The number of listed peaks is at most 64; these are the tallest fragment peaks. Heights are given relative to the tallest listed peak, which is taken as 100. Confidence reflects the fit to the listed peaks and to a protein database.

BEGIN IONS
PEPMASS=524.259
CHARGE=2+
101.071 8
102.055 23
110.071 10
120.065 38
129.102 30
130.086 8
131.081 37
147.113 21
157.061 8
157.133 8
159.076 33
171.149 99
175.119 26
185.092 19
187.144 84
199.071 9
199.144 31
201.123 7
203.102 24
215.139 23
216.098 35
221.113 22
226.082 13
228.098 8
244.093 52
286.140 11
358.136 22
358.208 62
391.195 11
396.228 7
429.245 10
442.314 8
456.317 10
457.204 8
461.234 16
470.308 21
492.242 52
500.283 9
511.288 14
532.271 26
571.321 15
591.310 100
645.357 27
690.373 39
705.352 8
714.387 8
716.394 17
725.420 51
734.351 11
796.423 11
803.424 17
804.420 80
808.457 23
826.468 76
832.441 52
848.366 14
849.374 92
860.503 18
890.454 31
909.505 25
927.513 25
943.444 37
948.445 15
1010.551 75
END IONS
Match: NENVVTSER
ID confidence: firm, 99%
Mods: none
Theoretical neutral mass: 1046.4993 Da
Share of listed intensity explained: 25%
Bonds covered: 6 of 8
Precursor neutral mass: 1046.503 Da
Peaks accounted for:
591.310,y5
804.420,y7
244.093,b2
492.242,y4
690.373,y6
216.098,a2
175.119,y1
102.055,imm. E
358.136,b3
226.082,b2-H2O
391.195,y3
457.204,b4

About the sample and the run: The sample analysed here came from Nicotiana benthamiana. Sample details: material: leaf nuclear fractions and isolated Cajal bodies; extract: fluorescence-activated sorted nuclei and particles, crosslink reversed; method: label-free, Orbitrap Exploris 480, top20 HCD; pooled peak list. Cleaved with trypsin. Multiply charged fragments may be listed at their singly charged m/z, since the data were charge-deconvoluted.